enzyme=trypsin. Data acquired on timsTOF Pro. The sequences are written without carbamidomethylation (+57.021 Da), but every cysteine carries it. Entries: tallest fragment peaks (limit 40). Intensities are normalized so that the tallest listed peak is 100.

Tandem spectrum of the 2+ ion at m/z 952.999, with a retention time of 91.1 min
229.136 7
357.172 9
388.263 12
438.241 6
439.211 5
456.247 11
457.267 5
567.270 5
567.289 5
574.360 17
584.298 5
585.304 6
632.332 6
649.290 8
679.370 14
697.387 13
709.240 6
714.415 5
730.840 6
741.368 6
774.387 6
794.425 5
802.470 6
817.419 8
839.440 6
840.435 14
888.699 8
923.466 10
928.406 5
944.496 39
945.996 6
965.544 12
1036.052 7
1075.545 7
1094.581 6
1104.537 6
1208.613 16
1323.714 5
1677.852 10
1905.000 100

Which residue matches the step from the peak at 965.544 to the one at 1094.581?
A residue mass of 129.043, that of glutamate (E), matches the observed gap of 129.037.

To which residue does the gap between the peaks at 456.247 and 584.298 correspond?
Measured gap 128.051 versus residue mass 128.059: a match to glutamine (Q).

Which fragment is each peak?
ion	m/z
y5	574.360
y7 +LD	802.470
y8 +Y	965.544
y9 +E	1094.581
y10 +N	1208.613
y14	1677.852
y14^2	839.440
b4	456.247
b5 +Q	584.298
b6 +L	697.387
y13-NH3^2	774.387
b4-H2O	438.241
b4-NH3	439.211
b5-NH3	567.270
b6-H2O	679.370
parent-NH3^2	944.496
parent	1905.000

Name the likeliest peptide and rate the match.
QVIDQLNEYLDSVIQK [0.99]